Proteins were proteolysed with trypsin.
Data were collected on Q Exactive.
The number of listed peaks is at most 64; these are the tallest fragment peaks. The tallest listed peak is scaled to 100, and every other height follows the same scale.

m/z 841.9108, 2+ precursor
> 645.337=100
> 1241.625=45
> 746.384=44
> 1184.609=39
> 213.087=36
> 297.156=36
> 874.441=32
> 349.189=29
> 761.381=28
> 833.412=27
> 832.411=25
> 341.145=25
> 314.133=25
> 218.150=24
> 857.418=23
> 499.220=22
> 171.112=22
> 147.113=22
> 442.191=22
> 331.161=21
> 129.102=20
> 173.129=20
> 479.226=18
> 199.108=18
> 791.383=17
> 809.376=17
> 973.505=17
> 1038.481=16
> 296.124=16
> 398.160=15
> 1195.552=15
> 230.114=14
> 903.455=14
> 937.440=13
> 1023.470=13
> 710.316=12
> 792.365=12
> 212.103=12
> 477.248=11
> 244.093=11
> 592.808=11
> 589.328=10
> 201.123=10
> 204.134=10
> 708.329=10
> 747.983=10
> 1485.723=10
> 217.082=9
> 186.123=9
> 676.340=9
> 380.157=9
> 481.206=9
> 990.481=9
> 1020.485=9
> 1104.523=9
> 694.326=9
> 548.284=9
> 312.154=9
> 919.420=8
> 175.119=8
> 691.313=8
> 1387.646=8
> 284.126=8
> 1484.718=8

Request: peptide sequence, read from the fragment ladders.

The precursor appears at m/z 841.9108 with charge 2+; its neutral mass is 1681.807 Da.

Take water plus a proton (19.018) as the start and read the y series from the C-terminus:
y1 147.113: +128.095 = K
y2 218.150: +71.037 = A
y3 349.189: +131.039 = M
y4 477.248: +128.059 = Q
y5 548.284: +71.036 = A
y6 645.337: +97.053 = P
y7 746.384: +101.047 = T
y8 874.441: +128.057 = Q
y9 973.505: +99.064 = V
y11 1184.609: +211.104 = a gap that fits N + P (order open)
y12 1241.625: +57.016 = G
y14 1484.718: +243.093 = a gap that fits D + Q, or E + N, or G + W (order open)
Spacing between the final y ion and MH+: 198.10 = a gap that fits P + T (order open)

We read the b series from the N-terminus, starting from a proton (1.007):
b2 199.108: +198.101 = a gap that fits P + T (order open)
b3 314.133: +115.025 = D
b4 442.191: +128.058 = Q
b ion 710.316: +268.125 = an open gap
b ion 809.376: +99.060 = V
b ion 937.440: +128.064 = Q
b ion 1038.481: +101.041 = T

Result: [gap 198.101]DQG[gap 211.104]VQTPAQMAK, incomplete where a mass is shown.

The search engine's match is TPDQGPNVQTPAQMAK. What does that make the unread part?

TP accounts for the 198.101 gap (calc. 198.100).
PN accounts for the 211.104 gap (calc. 211.096).
Peptide mass: 1681.809 Da (calculated).

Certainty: 99%
Peaks accounted for:
  129.10 y1-H2O
  147.11 y1
  171.11 a2
  199.11 b2
  201.12 y2-NH3
  212.10 int PN
  213.09 int PD
  218.15 y2
  230.11 int QT
  244.09 int DQ
  296.12 b3-H2O
  297.16 int PAQ
  314.13 b3
  341.15 int PDQ
  349.19 y3
  442.19 b4
  477.25 y4
  481.21 b5-H2O
  548.28 y5
  592.81 y11++
  645.34 y6
  676.34 y13-H2O++
  710.32 b7
  746.38 y7
  791.38 y15++
  809.38 b8
  857.42 y8-NH3
  874.44 y8
  919.42 b9-H2O
  937.44 b9
  973.51 y9
  1038.48 b10
  1184.61 y11
  1241.63 y12
  1484.72 y14
  1485.72 y14 isotope